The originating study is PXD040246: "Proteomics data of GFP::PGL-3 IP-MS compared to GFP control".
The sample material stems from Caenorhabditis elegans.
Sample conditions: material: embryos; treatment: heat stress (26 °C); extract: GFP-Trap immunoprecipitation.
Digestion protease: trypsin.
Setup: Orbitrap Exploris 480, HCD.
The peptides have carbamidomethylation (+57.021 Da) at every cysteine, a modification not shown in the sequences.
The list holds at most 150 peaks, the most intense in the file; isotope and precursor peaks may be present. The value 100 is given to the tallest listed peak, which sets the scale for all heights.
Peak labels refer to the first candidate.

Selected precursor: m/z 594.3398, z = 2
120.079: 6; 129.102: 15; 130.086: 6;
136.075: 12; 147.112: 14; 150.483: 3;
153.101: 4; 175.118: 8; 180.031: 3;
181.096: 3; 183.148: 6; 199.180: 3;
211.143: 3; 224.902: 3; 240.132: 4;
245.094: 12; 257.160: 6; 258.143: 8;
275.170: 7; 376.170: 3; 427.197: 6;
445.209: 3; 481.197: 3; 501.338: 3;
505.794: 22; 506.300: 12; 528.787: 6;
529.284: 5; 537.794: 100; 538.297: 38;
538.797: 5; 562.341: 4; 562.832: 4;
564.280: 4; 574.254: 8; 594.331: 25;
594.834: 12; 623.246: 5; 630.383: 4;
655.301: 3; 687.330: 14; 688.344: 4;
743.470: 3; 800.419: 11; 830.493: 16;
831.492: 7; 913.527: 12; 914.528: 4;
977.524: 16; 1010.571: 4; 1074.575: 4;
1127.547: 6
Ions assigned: y1 (147.112) | y2 (275.170) | y4 (501.338) | y5 (630.383) | y6 (743.470) | y7 (830.493) | y8 (977.524) | y9 (1074.575) | y9++ (537.794) | b2 (211.143) | b4 (445.209) | b6 (687.330) | b7 (800.419) | y1-H2O (129.102) | y1-NH3 (130.086) | y2-H2O (257.160) | y2-NH3 (258.143) | y8-CH4SO (913.527) | y9-CH4SO++ (505.794) | y9-H2O++ (528.787) | b4-H2O (427.197) | a2 (183.148) | parent++ (594.331) | PM(ox) internal (245.094) | PM(ox)SIE internal (574.254) | y9-CH4SO++ iso1 (506.300) | y9-H2O++ iso1 (529.284) | y9++ iso1 (538.297) | y9++ iso2 (538.797) | parent++ iso1 (594.834) | y7 iso1 (831.492) | y8-CH4SO iso1 (914.528)
First choice: IPM(ox)SIEIIQK
Assignment confidence: secure, 99%
Molecular formula: C53H94N12O16S | Calculated mass: 1186.6631 Da | Bonds covered: 9 of 9 | Source protein: Putative transcription elongation factor S-II (T24H10.1, P52652) | Position in protein: 38-47 | Precursor neutral mass: 1186.665 Da